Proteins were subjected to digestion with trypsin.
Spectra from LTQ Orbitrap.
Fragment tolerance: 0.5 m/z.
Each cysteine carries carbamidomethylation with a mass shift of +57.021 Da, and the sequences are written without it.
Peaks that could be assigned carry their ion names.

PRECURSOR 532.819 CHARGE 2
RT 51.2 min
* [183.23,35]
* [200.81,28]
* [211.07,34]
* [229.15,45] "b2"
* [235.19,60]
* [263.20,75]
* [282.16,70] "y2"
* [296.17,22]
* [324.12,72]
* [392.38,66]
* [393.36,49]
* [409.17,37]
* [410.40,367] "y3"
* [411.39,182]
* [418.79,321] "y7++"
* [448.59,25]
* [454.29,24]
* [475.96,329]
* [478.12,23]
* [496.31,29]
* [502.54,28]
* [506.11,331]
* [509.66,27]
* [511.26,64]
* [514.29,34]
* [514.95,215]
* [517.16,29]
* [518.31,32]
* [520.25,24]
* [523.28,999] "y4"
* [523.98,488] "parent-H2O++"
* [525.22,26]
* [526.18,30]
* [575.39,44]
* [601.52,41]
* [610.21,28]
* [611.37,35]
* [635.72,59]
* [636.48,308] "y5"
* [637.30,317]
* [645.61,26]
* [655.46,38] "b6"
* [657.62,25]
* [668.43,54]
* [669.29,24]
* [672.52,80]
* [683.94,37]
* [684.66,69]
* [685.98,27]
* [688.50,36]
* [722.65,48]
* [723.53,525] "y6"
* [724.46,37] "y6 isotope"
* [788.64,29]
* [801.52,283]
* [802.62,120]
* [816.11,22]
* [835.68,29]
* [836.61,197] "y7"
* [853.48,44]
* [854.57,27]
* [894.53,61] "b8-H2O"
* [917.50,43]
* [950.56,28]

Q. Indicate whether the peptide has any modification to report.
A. Affirmative: a heavy SILAC label on K9.

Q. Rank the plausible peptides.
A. EVLSLLQEK(+6.02)
Est. probability: 99%

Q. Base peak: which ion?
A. Assignment for m/z 523.28: y4, i.e. the last 4 residues (LQEK), charge 1+.